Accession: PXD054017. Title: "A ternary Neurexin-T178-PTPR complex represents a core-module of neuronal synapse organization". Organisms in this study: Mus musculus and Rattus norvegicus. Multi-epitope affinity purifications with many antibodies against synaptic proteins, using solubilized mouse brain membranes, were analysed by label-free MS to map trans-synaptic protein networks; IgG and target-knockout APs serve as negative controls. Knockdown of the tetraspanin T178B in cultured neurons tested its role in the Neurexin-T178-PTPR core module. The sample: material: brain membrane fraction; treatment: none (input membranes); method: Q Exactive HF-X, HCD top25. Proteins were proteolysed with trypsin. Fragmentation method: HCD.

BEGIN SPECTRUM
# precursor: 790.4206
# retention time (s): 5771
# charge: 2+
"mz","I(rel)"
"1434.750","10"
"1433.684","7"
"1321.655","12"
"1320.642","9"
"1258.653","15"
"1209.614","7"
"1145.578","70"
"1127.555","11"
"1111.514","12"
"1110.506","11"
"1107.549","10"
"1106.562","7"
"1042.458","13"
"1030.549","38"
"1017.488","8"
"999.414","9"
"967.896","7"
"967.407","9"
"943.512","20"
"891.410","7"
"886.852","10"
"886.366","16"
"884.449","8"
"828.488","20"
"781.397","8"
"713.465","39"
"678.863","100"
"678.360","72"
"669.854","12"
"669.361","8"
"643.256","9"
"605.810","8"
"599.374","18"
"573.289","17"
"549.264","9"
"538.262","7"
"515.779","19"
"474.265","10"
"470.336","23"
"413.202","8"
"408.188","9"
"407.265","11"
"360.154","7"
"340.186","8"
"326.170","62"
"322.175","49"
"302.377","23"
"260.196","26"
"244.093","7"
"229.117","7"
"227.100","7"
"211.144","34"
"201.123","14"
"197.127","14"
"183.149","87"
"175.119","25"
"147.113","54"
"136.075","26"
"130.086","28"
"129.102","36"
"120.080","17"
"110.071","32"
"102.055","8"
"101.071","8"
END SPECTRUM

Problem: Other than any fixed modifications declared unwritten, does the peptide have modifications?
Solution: Yes, the peptide carries cyclisation to pyroglutamate on the N-terminus.

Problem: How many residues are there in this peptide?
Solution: A total of 14 residues.

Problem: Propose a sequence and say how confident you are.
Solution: (-17.03)-QLPIDSDDSRPLLK
P(correct): 99%

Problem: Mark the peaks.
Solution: y_12^2+ 13C at 678.86, LP-CO internal at 183.15, y_12^2+ at 678.36, y_10 at 1145.58, PID internal at 326.17, y_1 at 147.11, b_3 at 322.18, y_6 at 713.47, y_9 at 1030.55, y_1-H2O at 129.10, LP internal at 211.14, y_1-NH3 at 130.09, y_2 at 260.20, y_4 at 470.34, y_7 at 828.49, y_8 at 943.51, y_9^2+ at 515.78, y_10^2+ at 573.29, y_11 at 1258.65, ID-CO internal at 201.12, a_2 at 197.13, y_12-NH3^2+ at 669.85, b_10 13C at 1111.51, b_12 13C at 1321.66, y_10-H2O at 1127.56, b_10 at 1110.51, b_12 at 1320.64, PIDSDD internal at 643.26, PIDS internal at 413.20, immonium Q at 101.07, y_12-H2O^2+ at 669.36, ID internal at 229.12

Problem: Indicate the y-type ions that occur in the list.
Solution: y1, y2, y4, y6, y7, y8, y9, y10, y11 and y12.

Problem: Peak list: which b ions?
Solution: b3, b10 and b12.

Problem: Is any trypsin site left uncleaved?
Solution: Count: 0.